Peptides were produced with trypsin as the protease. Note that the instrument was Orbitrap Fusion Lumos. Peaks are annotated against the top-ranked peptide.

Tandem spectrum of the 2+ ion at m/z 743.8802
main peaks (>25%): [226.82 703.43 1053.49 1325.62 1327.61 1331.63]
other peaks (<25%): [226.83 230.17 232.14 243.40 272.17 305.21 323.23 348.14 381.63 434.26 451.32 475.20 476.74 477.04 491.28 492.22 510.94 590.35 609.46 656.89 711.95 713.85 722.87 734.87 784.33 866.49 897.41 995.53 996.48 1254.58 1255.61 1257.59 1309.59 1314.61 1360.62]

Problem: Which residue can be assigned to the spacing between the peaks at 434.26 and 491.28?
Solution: Difference 57.02, in line with glycine (G) (residue mass 57.02).

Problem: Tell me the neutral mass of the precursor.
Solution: 1485.746 Da, where the mass equals 2 times (m/z − 1.00728).

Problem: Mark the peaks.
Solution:
232.14  y2
492.22  y4
784.33  y6
897.41  y7
996.48  y8
1053.49  y9
434.26  b1
491.28  b2
590.35  b3
703.43  b4
866.49  b5
995.53  b6
1255.61  b8
475.20  y4-NH3
734.87  precursor-H2O++
305.21  intact tag

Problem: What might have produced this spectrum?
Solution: [TMTpro]-EGVLYEMEGR (0.99)